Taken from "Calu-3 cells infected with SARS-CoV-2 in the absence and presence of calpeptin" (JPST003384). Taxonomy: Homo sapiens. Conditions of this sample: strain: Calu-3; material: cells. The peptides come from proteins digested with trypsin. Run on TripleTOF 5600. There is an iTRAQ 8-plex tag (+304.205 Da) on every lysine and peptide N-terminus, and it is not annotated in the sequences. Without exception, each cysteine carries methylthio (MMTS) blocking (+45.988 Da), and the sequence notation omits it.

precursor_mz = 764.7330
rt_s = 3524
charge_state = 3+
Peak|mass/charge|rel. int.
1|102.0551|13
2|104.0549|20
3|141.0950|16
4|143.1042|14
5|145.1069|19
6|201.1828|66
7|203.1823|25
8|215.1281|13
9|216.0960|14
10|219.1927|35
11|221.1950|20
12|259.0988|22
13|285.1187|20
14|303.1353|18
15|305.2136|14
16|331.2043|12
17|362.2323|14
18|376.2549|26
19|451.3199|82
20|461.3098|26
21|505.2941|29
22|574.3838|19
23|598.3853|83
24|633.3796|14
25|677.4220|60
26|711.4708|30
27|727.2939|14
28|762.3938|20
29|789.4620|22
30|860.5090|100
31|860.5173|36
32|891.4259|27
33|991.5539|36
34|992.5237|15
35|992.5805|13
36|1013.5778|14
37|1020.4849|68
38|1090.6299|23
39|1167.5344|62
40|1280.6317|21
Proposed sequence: GVLSQAMVMCASSPEK, probability 90%
PTMs: only the fixed ones; Calculated mass: 2291.1607 Da; Precursor mass error: +7.2 ppm; Matched intensity: 31%; Cleavages seen: 9 of 15; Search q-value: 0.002; Order taken from the database: S4-Q5, M9-S13, P14-E15
Ion assignments:
  102.0551 immonium E
  104.0549 immonium M
  305.2136 tag ion
  362.2323 b1
  451.3199 y1
  461.3098 b2
  574.3838 b3
  677.4220 y3
  789.4620 b5
  860.5173 b6
  991.5539 b7
  1090.6299 b8